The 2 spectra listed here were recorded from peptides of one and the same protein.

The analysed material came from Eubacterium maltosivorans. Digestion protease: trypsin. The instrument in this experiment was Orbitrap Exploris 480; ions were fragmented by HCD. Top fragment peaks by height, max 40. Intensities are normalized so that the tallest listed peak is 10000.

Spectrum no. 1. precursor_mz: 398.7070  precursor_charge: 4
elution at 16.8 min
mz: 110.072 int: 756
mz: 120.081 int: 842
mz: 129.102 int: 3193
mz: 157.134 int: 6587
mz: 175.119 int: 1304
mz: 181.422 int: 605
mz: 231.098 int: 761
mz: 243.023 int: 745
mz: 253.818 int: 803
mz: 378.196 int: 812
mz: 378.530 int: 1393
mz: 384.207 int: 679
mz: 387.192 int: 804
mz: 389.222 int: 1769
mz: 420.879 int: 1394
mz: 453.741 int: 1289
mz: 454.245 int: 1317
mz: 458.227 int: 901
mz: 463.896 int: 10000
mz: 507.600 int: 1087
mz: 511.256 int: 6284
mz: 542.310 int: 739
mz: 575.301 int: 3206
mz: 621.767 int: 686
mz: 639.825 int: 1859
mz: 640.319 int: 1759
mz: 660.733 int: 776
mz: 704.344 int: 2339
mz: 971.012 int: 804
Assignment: AIEEKDEAFIRDR 0.99
Identified fragments: 157.13 -> a2 | 511.26 -> y8^2+ | 575.30 -> y9^2+ | 704.34 -> y11^2+ | 639.83 -> y10^2+ | 389.22 -> y6^2+ | 454.25 -> y7^2+ 13C | 175.12 -> y1 | 453.74 -> y7^2+ | 507.60 -> y12^3+ | 120.08 -> immonium F | 542.31 -> y4-NH3

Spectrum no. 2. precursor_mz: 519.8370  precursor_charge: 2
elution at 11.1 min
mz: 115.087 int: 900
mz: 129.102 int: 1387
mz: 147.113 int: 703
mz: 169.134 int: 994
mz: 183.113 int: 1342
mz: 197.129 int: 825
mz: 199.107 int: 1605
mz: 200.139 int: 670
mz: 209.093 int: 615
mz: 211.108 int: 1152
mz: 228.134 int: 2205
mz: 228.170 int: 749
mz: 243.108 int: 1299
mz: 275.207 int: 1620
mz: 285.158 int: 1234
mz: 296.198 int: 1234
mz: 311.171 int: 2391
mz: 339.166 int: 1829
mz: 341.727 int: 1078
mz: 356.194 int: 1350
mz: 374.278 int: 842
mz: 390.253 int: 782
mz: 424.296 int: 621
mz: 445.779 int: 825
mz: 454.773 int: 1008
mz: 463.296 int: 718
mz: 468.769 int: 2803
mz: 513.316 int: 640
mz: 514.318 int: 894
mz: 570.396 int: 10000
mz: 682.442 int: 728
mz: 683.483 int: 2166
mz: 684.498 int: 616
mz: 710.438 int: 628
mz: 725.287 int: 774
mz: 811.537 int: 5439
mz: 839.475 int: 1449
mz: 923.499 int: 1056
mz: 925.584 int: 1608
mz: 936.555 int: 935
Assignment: LNGAIPVVKK 0.99
Identified fragments: 570.40 -> y5 | 811.54 -> y8 | 228.13 -> b2 | 683.48 -> y6 | 339.17 -> b4-NH3 | 275.21 -> y2 | 925.58 -> y9 | 129.10 -> y1-H2O | 356.19 -> b4 | 243.11 -> internal-NGA | 285.16 -> b3 | 296.20 -> internal-PVV | 211.11 -> b2-NH3 | 169.13 -> internal-PV-CO | 374.28 -> y3 | 197.13 -> internal-PV | 228.17 -> internal-VK | 463.30 -> y9^2+ | 147.11 -> y1 | 200.14 -> a2 | 424.30 -> internal-PVVK

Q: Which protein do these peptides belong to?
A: Methyltetrahydrofolate cobalamin methyltransferase (CPZ25_011950, A0A4P9C8U9).

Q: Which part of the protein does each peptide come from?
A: LNGAIPVVKK (8-17), AIEEKDEAFIRDR (18-30).

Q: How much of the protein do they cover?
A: The peptides cover 23 of the 271 residues, i.e. 8%.